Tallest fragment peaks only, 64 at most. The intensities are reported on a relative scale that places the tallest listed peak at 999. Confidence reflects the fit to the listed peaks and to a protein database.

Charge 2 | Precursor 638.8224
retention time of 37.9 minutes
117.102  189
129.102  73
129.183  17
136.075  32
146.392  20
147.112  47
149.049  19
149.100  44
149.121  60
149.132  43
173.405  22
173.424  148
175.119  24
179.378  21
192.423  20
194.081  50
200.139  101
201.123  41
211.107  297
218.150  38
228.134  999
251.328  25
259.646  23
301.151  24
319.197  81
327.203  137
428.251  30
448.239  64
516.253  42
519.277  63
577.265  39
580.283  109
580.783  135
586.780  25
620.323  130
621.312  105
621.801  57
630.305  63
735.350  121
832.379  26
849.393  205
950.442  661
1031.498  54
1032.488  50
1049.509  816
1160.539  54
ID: VQVTNDTAETAK
Probability: 0.99
Other candidates: none
Modified residues: none
Elemental formula: C52H89N15O22
Calculated mass: 1275.6307 Da
Share of listed intensity explained: 81%
Backbone bonds with an ion: 10 of 11
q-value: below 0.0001
Protein's organism: [Clostridium] asparagiforme
Neutral mass: 1275.630 Da
Stretches of unproven order: V1-Q2
Matched peaks: 147.112 = y1 +K, 218.150 = y2 +A, 319.197 = y3 +T, 448.239 = y4 +E, 519.277 = y5 +A, 620.323 = y6 +T, 735.350 = y7 +D, 849.393 = y8 +N, 950.442 = y9 +T, 1049.509 = y10 +V, 228.134 = b2 +VQ, 327.203 = b3 +V, 428.251 = b4 +T, 129.102 = y1-H2O, 201.123 = y2-NH3, 1031.498 = y10-H2O, 1032.488 = y10-NH3, 516.253 = y10-H2O²⁺, 1160.539 = y11-NH3, 580.283 = y11-H2O²⁺, 211.107 = b2-NH3, 200.139 = a2, 630.305 = precursor-NH3²⁺, 580.783 = y11-H2O²⁺ iso1

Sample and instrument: The sample: material: cell lysate; treatment: vehicle (DMSO); time: 4 h. Enzyme: trypsin. Note that the instrument was Orbitrap Fusion.